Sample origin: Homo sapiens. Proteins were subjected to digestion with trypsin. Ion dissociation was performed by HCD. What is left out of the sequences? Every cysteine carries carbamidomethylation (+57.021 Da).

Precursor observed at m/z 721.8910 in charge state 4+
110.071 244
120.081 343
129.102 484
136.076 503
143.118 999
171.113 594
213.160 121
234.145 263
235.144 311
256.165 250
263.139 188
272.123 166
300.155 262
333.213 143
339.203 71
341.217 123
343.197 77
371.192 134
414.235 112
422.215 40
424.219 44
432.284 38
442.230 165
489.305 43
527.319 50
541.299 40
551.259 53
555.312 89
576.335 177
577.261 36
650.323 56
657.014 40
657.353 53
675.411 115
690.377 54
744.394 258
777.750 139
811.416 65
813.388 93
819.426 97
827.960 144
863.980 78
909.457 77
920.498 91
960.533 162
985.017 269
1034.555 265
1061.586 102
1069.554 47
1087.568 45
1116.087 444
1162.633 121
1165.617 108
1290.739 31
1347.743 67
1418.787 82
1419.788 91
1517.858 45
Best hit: GLEAALVYVENAHVAGKTTGEVVSGVVSK (99%)
Chemical formula: C127H210N34O42
Calculated monoisotopic mass: 2883.5342 Da
Error: +0.2 ppm
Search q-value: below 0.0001
Protein: Cytoskeleton-associated protein 5 (CKAP5, Q14008)
Measured neutral mass: 2883.535 Da
Order not fixed by the main ion series: G1-L2, N11-A12, G20-V22, S28-K29
Annotation: imm H 110.071 | y1-18 129.102 | imm Y 136.076 | a2 143.118 | b2 171.113 | int(LV) 213.160 | y2 234.145 | int(VY-28) 235.144 | int(AAL) 256.165 | int(VY) 263.139 | int(EAA) 272.123 | b3 300.155 | y3 333.213 | a4 343.197 | b4 371.192 | a5 414.235 | int(NAHV) 422.215 | b5-18 424.219 | y4 432.284 | b5 442.230 | y5 489.305 | a6 527.319 | b6 555.312 | y6 576.335 | y20(3+) 657.014 | y20(3+) 13C 657.353 | y7 675.411 | y22(3+) 744.394 | y17(2+) 827.960 | y19(2+) 920.498 | y10 960.533 | y20(2+) 985.017 | y21(2+) 1034.555 | y11 1061.586 | y22(2+) 1116.087 | y12 1162.633 | y23(2+) 1165.617 | y13 1290.739 | y14 1347.743 | y15 1418.787 | y15 13C 1419.788 | y16 1517.858